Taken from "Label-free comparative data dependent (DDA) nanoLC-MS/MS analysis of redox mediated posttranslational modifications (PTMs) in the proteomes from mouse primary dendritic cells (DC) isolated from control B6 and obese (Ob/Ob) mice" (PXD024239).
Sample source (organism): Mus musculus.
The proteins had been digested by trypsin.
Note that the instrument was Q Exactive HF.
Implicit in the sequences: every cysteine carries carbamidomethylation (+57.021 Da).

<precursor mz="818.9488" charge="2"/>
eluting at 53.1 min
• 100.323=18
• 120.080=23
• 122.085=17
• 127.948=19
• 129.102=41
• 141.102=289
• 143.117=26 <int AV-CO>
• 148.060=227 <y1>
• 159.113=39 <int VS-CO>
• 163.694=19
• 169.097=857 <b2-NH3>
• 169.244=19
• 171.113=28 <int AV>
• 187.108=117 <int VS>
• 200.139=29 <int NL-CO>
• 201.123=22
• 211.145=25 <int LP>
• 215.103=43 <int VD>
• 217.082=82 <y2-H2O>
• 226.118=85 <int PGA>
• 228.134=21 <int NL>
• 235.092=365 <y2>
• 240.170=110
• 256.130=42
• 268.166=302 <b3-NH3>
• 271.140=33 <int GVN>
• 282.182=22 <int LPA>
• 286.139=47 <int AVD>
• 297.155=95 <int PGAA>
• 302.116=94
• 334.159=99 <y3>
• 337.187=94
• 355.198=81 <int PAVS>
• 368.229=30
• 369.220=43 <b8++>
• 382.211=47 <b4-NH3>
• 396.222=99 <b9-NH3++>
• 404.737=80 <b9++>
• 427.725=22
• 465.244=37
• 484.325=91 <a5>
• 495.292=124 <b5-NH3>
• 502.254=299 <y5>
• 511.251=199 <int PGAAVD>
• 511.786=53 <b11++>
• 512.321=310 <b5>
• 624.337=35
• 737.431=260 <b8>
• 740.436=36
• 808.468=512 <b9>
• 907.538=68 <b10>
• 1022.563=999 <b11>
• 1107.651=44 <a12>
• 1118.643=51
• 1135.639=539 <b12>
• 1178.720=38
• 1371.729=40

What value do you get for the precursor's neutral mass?
Take the m/z, subtract 1.00728, multiply what remains by 2, and you get 1635.883 Da.

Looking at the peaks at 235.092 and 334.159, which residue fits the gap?
The residue mass of valine (V) is 99.068, which matches the gap of 99.067.

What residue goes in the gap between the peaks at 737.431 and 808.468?
Here the gap is 71.037, a match for alanine (A) with its residue mass of 71.037.

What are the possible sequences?
KGVNLPGAAVDLPAVSE
Certainty: 0.99
Alternatives: none

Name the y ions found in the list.
y1, y2, y3 and y5.

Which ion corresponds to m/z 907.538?
m/z 907.538 corresponds to b10, i.e. the first 10 residues (KGVNLPGAAV), charge 1+.

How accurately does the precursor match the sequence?
Computed m/z 818.9489, giving -0.1 ppm error.

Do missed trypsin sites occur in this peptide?
1 missed, following K1.